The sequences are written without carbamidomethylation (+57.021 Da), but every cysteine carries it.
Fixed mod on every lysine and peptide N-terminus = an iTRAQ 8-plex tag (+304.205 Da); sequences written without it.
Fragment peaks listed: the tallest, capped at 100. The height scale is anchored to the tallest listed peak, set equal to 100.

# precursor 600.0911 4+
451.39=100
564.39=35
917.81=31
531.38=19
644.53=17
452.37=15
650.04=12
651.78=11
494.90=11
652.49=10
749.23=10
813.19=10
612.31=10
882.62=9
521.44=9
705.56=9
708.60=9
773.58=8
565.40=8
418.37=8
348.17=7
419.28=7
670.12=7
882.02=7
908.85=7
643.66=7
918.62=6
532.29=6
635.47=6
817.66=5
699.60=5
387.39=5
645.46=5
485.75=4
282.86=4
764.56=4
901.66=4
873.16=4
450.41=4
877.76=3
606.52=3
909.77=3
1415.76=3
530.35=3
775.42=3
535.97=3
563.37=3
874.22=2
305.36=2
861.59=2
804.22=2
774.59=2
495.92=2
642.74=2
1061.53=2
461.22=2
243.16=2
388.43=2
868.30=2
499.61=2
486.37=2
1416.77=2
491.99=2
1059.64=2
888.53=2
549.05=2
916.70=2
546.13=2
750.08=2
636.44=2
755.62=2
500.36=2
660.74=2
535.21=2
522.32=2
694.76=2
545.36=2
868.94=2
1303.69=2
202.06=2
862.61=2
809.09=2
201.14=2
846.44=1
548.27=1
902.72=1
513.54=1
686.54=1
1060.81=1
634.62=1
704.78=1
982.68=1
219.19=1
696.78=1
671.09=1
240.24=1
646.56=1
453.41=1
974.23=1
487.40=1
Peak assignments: 451.39 -> y1 +K, 564.39 -> y2 +I, 282.86 -> y2 2+, 635.47 -> y3 +A, 764.56 -> y4 +E, 670.12 -> y8 2+, 705.56 -> y9 2+ +A, 749.23 -> y10 2+ +S, 813.19 -> y11 2+ +Q, 877.76 -> y12 2+ +E, 418.37 -> b1 +L, 531.38 -> b2 +L, 644.53 -> b3 +L, 773.58 -> b4 +E, 901.66 -> b5 +Q, 494.90 -> b6 2+ +S, 530.35 -> b7 2+ +A, 651.78 -> b9 2+ +NE, 1415.76 -> b10 +I, 708.60 -> b10 2+, 817.66 -> b11 2+ +W(+31.99), 882.02 -> b12 2+ +E, 917.81 -> b13 2+ +A, 521.44 -> b7-H2O 2+, 699.60 -> b10-H2O 2+, 873.16 -> b12-H2O 2+, 452.37 -> y1 M+1, 532.29 -> b2 M+1, 565.40 -> y2 M+1, 636.44 -> y3 M+1, 645.46 -> b3 M+1, 774.59 -> b4 M+1, 902.72 -> b5 M+1, 1416.77 -> b10 M+1
Rank 1: LLLEQSANEIW(+31.99)EAIK (prob. 90%)
Mods: dioxidation on W11 | Precursor mass error: -2.5 ppm | Matched intensity: 67% | Bonds covered: 13 of 14 | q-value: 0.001 | Protein: Ubiquitin-like modifier-activating enzyme ATG7 (Atg7, Q641Y5) | Residues: 99-113 | Observed mass: 2396.335 Da | Stretches of unproven order: N8-E9

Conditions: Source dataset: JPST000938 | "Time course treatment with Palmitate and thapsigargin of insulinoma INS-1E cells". Species of origin: Rattus rattus. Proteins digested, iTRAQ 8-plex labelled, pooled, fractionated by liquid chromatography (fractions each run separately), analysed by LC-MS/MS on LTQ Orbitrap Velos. The sample: material: INS-1E insulinoma cells; strain: INS-1E. Digestion enzyme: trypsin. Which instrument and fragmentation? LTQ Orbitrap Velos and CID. Fragments were measured at unit resolution, so match them within 0.5 m/z.